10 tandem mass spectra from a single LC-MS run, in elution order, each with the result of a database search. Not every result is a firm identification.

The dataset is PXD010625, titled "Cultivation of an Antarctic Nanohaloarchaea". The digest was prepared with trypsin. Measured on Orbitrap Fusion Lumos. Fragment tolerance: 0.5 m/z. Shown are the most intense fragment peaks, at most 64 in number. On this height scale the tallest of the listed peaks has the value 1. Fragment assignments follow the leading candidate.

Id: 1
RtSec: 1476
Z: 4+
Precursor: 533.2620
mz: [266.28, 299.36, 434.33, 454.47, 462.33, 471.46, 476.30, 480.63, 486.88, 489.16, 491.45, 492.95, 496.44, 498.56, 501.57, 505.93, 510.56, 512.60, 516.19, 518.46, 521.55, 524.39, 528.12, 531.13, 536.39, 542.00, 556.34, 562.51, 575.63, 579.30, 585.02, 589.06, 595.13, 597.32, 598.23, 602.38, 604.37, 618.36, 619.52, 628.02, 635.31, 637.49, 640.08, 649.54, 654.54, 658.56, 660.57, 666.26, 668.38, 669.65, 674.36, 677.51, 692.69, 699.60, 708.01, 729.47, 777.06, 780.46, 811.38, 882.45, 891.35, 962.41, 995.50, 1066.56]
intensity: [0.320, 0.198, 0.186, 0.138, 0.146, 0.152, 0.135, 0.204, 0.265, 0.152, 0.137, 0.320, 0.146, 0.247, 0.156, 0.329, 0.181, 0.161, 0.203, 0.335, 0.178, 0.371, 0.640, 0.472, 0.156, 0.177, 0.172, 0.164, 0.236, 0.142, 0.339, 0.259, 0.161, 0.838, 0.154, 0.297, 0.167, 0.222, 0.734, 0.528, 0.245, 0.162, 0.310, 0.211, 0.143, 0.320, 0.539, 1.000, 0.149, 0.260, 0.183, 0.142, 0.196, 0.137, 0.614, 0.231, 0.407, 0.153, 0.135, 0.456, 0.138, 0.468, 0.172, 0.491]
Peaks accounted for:
mz,ion
434.33,y(4)
531.13,y(5)
266.28,y(5)++
602.38,y(6)
699.60,y(13)++
635.31,b(5)
962.41,b(8)
658.56,b(11)++
708.01,b(12)++
618.36,b(5)-NH3
649.54,b(11)-H2O++
Rank 1: YERADPDDPKQVIAPDGSR picked at isotope +1
Estimated confidence: 0.99

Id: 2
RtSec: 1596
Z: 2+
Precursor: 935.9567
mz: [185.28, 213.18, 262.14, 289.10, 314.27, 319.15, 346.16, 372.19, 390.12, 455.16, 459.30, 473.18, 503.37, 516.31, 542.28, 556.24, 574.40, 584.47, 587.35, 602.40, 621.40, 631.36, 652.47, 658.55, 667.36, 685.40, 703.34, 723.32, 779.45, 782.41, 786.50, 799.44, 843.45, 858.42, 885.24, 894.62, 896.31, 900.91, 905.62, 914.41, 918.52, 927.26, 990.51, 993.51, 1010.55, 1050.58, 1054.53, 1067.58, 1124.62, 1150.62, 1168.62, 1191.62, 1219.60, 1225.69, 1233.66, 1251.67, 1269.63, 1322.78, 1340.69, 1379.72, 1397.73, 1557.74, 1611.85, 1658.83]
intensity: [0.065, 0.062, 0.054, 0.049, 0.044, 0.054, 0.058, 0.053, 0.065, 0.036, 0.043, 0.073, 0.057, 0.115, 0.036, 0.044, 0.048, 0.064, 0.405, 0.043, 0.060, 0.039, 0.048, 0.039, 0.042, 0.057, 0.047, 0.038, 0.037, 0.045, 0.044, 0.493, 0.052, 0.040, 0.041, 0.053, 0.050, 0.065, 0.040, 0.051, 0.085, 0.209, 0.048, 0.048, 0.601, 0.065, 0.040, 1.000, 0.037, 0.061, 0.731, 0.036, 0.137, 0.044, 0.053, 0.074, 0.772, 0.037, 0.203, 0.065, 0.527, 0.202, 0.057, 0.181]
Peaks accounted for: no assignments
Rank 1: no peptide assigned

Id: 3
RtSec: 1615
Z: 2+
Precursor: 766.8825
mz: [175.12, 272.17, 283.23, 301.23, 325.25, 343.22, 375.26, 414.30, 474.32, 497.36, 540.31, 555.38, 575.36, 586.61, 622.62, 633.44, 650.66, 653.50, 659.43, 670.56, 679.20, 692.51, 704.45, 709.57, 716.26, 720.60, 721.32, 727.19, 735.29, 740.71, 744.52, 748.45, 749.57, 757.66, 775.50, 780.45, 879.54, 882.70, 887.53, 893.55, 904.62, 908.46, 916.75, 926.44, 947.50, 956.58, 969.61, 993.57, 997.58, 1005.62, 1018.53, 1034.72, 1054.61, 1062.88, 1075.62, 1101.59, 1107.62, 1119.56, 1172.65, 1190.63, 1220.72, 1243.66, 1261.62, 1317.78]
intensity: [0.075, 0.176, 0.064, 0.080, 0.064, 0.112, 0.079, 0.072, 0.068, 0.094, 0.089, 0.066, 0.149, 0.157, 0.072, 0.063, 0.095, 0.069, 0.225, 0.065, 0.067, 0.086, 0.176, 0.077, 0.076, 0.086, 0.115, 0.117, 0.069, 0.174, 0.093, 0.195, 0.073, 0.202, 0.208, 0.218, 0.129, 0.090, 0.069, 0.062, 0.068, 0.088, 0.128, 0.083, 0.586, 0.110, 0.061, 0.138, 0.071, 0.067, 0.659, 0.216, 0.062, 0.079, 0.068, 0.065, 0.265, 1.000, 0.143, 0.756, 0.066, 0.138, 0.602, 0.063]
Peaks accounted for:
mz,ion
175.12,y(1)
375.26,y(3)
474.32,y(4)
575.36,y(5)
704.45,y(6)
775.50,y(7)
947.50,y(8)
1018.53,y(9)
1119.56,y(10)
1190.63,y(11)
1261.62,y(12)
272.17,b(3)
343.22,b(4)
414.30,b(5)
1101.59,y(10)-H2O
1172.65,y(11)-H2O
1243.66,y(12)-H2O
325.25,b(4)-H2O
497.36,b(6)-H2O
Rank 1: SAIAATAD[+57.0215]AETVAER
Estimated confidence: 0.90

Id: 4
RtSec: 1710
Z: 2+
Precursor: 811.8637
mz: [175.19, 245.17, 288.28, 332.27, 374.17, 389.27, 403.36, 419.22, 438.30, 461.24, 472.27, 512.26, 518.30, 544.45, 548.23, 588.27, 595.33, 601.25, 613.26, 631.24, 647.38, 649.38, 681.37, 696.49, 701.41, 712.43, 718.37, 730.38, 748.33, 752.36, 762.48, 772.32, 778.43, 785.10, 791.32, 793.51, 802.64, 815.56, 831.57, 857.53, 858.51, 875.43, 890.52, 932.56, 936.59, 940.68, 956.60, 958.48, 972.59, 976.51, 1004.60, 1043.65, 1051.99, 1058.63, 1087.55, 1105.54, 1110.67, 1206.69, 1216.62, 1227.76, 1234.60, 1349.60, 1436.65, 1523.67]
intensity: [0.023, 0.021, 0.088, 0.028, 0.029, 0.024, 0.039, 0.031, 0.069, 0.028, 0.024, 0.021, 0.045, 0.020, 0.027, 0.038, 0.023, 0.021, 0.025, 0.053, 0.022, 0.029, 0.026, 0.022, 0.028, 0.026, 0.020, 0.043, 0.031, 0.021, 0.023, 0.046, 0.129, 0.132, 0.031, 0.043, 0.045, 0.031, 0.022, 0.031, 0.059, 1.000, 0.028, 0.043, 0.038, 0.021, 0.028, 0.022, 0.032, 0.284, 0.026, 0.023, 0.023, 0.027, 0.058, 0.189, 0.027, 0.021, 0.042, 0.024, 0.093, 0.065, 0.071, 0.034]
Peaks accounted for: no assignments
Rank 1: no reliable match

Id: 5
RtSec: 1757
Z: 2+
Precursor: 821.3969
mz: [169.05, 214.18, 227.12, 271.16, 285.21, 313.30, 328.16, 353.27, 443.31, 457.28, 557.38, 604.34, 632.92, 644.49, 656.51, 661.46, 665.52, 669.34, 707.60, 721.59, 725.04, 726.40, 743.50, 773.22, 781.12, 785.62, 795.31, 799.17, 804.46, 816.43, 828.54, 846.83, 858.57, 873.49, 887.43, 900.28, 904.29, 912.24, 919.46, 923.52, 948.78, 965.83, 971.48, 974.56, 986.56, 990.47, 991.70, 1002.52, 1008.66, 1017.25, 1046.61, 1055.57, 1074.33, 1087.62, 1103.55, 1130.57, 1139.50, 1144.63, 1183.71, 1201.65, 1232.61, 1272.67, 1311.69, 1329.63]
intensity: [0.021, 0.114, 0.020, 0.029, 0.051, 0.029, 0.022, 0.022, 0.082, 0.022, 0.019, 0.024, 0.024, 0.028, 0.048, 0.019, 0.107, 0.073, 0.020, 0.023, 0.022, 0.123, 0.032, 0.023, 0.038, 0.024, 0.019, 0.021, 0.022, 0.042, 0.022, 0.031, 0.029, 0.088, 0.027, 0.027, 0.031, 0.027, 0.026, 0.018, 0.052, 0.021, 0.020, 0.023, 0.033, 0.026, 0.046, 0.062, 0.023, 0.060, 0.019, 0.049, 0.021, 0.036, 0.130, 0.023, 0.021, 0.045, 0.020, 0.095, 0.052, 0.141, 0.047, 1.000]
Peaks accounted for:
mz,ion
443.31,y(4)
726.40,y(6)
873.49,y(7)
1002.52,y(8)
1103.55,y(9)
1232.61,y(10)
1329.63,y(11)
665.52,y(11)++
214.18,b(3)
313.30,b(4)
271.16,y(2)-H2O
328.16,y(3)-H2O
1311.69,y(11)-H2O
285.21,a(4)
Rank 1: AAAVPETEFPE[+57.0215]PGNR
Estimated confidence: 0.40
Close rivals: AAAVPETE[+57.0215]FPEPGNR 0.35
These differ only in where the modification sits.

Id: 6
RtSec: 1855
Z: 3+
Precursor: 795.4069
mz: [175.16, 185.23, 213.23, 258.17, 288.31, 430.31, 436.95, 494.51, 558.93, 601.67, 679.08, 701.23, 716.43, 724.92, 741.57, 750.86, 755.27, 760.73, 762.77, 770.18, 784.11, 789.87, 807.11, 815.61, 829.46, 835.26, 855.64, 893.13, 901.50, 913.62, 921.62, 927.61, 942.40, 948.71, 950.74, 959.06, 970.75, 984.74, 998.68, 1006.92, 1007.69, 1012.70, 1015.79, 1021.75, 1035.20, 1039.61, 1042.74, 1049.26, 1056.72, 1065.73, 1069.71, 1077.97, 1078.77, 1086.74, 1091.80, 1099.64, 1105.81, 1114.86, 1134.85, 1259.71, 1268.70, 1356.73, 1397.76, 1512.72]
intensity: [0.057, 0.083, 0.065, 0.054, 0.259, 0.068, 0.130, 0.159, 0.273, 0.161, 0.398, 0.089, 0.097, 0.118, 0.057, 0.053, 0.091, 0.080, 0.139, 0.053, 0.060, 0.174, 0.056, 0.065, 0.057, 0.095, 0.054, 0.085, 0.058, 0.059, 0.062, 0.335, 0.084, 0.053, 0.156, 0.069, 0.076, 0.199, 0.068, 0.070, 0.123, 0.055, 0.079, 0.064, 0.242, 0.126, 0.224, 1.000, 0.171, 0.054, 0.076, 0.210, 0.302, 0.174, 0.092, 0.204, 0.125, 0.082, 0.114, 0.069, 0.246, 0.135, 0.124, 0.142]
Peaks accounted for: no assignments
Rank 1: no peptide assigned

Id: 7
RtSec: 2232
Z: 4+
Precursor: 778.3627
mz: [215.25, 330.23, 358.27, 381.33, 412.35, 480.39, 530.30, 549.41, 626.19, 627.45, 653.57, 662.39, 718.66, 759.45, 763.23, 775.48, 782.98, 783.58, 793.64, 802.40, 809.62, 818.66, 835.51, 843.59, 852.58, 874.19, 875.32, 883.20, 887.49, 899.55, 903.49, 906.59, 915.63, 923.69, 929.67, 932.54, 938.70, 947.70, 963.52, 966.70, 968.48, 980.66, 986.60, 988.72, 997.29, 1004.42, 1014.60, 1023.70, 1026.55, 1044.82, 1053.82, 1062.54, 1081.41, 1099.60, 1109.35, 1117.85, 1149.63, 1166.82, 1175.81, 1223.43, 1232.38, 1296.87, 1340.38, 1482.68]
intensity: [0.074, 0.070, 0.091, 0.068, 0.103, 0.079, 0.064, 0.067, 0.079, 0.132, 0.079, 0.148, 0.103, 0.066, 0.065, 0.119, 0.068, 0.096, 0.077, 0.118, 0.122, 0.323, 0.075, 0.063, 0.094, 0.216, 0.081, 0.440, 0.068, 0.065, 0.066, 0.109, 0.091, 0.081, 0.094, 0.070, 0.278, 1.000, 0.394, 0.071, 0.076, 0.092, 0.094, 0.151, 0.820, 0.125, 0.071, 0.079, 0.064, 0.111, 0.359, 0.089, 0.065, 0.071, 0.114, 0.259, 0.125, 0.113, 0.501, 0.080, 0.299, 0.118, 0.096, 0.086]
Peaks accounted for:
mz,ion
412.35,y(3)
549.41,y(4)
835.51,y(7)
718.66,y(12)++
782.98,y(13)++
818.66,y(14)++
883.20,y(15)++
947.70,y(16)++
997.29,y(17)++
1053.82,y(18)++
1175.81,y(20)++
1232.38,y(21)++
1296.87,y(22)++
1340.38,y(23)++
215.25,b(2)
330.23,b(3)
1004.42,b(9)
809.62,y(14)-H2O++
874.19,y(15)-H2O++
938.70,y(16)-H2O++
1044.82,y(18)-H2O++
1109.35,y(19)-H2O++
1166.82,y(20)-H2O++
986.60,b(9)-H2O
1099.60,b(10)-H2O
Rank 1: VDDTSELDELVEEAEEVRSEASQHHQK picked at isotope +1
Estimated confidence: 0.99

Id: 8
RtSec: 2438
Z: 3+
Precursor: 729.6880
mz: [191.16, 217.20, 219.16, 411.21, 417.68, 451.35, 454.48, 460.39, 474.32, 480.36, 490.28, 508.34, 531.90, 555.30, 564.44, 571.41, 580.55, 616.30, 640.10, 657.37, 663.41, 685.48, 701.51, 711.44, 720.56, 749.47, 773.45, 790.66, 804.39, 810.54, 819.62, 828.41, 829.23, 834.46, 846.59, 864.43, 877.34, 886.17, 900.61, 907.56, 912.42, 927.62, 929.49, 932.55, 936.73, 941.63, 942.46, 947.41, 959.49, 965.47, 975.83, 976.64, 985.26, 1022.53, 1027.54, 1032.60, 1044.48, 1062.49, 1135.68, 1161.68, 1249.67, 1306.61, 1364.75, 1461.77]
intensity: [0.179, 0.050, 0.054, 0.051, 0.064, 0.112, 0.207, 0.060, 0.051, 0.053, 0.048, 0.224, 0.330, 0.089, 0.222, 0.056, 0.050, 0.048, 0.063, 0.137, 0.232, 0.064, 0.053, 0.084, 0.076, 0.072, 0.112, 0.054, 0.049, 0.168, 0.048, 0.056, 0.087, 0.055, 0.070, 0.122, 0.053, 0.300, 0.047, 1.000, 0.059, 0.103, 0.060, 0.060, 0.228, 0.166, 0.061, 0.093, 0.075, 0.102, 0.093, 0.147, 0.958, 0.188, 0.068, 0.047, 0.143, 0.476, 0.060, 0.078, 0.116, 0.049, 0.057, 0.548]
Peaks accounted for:
mz,ion
451.35,y(3)
564.44,y(4)
663.41,y(5)
810.54,y(6)
907.56,y(7)
454.48,y(7)++
1022.53,y(8)
1135.68,y(9)
1249.67,y(10)
1364.75,y(11)
1461.77,y(12)
828.41,y(14)++
886.17,y(15)++
936.73,y(16)++
985.26,y(17)++
657.37,y(17)+++
219.16,b(2)
819.62,y(14)-H2O++
927.62,y(16)-H2O++
191.16,a(2)
Rank 1: AFPTN[+0.9840]GHPDNLDPFVLFER
Estimated confidence: 0.98

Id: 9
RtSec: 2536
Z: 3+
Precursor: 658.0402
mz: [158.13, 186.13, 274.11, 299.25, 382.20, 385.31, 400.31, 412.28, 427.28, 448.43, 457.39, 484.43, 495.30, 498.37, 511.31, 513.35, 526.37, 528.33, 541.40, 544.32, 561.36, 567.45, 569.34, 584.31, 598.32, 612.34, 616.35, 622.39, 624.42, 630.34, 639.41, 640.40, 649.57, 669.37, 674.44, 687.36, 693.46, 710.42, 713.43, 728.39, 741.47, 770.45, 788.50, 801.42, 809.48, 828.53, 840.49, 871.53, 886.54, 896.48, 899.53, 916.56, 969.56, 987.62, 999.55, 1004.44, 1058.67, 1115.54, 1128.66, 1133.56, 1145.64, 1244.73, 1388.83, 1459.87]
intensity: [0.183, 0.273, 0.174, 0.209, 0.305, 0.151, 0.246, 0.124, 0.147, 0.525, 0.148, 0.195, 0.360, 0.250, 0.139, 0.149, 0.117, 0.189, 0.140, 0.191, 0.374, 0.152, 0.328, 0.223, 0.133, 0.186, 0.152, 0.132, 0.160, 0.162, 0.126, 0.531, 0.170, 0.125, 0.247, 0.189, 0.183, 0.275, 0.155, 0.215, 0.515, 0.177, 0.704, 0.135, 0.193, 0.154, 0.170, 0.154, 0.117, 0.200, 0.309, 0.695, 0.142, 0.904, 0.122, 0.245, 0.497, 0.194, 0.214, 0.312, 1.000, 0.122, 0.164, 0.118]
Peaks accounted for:
mz,ion
448.43,y(4)
561.36,y(5)
674.44,y(6)
788.50,y(7)
916.56,y(8)
987.62,y(9)
1058.67,y(10)
1145.64,y(11)
1244.73,y(12)
1388.83,y(14)
1459.87,y(15)
186.13,b(2)
299.25,b(3)
400.31,b(4)
513.35,b(5)
584.31,b(6)
728.39,b(8)
544.32,y(5)-NH3
770.45,y(7)-H2O
899.53,y(8)-NH3
969.56,y(9)-H2O
1128.66,y(11)-NH3
828.53,y(17)-H2O++
382.20,b(4)-H2O
495.30,b(5)-H2O
710.42,b(8)-H2O
809.48,b(9)-H2O
896.48,b(10)-H2O
484.43,b(11)-H2O++
158.13,a(2)
Rank 1: [+57.0215]-GALTIAGSVSAAQNLISTLK
Estimated confidence: 0.45

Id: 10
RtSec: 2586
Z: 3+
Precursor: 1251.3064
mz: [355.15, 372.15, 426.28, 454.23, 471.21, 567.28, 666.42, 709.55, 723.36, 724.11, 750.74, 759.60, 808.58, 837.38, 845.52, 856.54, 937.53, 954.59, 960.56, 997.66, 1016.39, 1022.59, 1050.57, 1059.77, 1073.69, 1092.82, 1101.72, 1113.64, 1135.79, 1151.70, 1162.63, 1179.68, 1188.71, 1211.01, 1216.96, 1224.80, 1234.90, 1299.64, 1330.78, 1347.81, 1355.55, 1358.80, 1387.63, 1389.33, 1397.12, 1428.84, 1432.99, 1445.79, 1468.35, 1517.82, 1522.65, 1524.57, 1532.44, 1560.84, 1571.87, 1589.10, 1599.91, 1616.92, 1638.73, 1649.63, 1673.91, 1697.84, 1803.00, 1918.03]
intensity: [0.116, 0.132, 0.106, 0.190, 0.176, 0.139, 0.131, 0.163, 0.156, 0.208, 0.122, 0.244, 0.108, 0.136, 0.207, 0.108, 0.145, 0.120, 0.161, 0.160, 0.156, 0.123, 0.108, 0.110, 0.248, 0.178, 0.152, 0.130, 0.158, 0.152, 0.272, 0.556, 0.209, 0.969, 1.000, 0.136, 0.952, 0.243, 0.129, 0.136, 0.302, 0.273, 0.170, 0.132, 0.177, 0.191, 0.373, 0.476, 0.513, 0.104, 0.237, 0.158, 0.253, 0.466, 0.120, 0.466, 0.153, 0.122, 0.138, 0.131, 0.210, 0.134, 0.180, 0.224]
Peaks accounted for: no assignments
Rank 1: no peptide assigned